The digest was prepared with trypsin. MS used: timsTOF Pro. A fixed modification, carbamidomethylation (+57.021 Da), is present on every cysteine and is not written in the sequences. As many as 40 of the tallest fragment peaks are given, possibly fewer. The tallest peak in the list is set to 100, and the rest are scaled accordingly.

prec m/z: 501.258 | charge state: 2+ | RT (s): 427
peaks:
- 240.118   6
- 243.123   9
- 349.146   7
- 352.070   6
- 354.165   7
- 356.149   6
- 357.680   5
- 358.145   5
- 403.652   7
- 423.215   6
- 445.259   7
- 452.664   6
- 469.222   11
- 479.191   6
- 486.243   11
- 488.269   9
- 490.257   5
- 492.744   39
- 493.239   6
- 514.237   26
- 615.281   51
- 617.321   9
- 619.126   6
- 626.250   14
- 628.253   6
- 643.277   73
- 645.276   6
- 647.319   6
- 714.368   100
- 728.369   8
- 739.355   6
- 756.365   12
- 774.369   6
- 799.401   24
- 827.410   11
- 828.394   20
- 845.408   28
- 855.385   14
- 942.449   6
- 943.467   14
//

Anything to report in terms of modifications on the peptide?
Nope.

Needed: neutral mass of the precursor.
It is 1000.501 Da, since (m/z − 1.00728) × 2 gives that value.

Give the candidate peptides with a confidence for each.
RMPEELAR [almost certain]

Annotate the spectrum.
714.368 y6, 643.277 b5, 492.744 precursor-NH3^2, 845.408 y7, 514.237 b4, 799.401 a7, 828.394 y7-NH3, 626.250 b5-NH3, 756.365 b6, 486.243 a4, 469.222 internal PEEL, 827.410 b7, 488.269 y4, 617.321 y5, 728.369 a6, 423.215 y7^2